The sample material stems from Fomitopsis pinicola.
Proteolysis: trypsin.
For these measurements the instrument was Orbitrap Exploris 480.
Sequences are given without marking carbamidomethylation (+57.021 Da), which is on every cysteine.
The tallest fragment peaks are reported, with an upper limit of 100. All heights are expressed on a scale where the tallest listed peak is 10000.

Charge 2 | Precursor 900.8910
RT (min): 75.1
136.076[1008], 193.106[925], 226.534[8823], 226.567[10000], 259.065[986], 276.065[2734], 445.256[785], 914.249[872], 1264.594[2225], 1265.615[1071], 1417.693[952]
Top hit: DCNFPSEDFSENVLK
Posterior probability: 0.60
Other contenders: -
Assigned peaks: y11 (1264.594) | b2 (276.065)